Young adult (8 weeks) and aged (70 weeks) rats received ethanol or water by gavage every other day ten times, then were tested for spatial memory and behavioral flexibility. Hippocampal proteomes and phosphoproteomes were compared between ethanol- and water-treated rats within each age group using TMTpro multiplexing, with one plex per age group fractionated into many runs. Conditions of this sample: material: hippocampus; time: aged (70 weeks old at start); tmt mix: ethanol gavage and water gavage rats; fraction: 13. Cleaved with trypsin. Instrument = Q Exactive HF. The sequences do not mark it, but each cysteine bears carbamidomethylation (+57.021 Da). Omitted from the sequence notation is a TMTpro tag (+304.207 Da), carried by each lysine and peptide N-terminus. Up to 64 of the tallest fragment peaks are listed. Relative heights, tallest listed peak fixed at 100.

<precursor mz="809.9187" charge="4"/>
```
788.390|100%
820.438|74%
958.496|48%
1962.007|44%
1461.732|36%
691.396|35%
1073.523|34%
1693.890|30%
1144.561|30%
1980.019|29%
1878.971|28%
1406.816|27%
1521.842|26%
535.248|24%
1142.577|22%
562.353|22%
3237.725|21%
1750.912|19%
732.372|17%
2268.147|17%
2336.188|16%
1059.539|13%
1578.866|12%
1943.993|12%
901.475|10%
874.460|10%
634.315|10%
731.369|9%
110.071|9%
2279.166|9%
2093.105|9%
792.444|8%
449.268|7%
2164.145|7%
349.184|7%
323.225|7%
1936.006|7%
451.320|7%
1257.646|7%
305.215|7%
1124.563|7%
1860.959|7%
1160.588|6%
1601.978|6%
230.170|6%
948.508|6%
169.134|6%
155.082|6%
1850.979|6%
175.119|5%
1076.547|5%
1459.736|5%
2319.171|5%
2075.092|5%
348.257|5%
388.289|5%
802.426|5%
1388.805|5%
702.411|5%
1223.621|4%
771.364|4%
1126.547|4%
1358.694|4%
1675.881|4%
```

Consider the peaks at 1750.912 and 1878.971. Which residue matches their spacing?
The gap is 128.059, which matches glutamine (Q), residue mass 128.059.

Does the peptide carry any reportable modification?
Yep: deamidation on N17.

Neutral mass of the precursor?
Evaluating 4 × (m/z − 1.00728) gives 3235.646 Da.

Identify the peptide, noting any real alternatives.
SGLEEPGKDGDGQTLAN(deam)GLGPVGESSR
How sure: 99%

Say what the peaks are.
155.08 int. PG, 175.12 y1, 305.22 cleaved tag, 349.18 y3, 449.27 b2, 535.25 y5, 562.35 b3, 634.32 y6, 691.40 b4, 702.41 int. PGKD, 731.37 y7, 771.36 y8-NH3, 788.39 y8, 792.44 a5, 802.43 b5-H2O, 820.44 b5, 874.46 int. PGKDGD, 901.48 y9, 958.50 y10, 1073.52 y11, 1126.55 y12-H2O, 1144.56 y12, 1160.59 y21^2+, 1257.65 y13, 1358.69 y14, 1388.81 b8-H2O, 1406.82 b8, 1521.84 b9, 1578.87 b10, 1675.88 b11-H2O, 1693.89 b11, 1750.91 b12, 1850.98 a13, 1860.96 b13-H2O, 1878.97 b13, 1962.01 b14-H2O, 1980.02 b14, 2075.09 b15-H2O, 2093.11 b15, 2164.15 b16, 2279.17 b17, 2319.17 b18-NH3, 2336.19 b18

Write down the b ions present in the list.
b2, b3, b4, b5, b8, b9, b10, b11, b12, b13, b14, b15, b16, b17 and b18.

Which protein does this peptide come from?
Liprin-alpha-3 (Ppfia3, Q91Z79), residues 207 to 233; it is shared, with other genes numbering 1.